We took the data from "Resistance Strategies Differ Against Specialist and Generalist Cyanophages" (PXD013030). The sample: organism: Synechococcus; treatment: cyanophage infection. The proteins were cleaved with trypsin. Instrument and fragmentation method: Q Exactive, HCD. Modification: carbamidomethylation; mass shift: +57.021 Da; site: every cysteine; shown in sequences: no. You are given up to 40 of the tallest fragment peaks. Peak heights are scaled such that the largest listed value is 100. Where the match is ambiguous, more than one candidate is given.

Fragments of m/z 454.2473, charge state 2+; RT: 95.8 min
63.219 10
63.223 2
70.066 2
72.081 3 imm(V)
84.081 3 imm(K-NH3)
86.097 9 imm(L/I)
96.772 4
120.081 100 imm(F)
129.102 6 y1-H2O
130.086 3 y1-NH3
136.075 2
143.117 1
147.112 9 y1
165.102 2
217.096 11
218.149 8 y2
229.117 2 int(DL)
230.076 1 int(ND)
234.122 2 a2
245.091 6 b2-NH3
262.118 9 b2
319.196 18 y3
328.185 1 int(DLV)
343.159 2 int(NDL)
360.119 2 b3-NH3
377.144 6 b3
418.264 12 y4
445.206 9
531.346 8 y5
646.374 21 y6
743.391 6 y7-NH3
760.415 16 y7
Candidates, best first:
* FNDLVTAK (confidence 99%)
Formula: C41H66N10O13
Theoretical neutral mass: 906.4811 Da
Precursor mass error: -1.1 ppm
Explained intensity: 85%
Bond coverage: 7 of 7
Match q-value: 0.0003
Neutral mass: 906.480 Da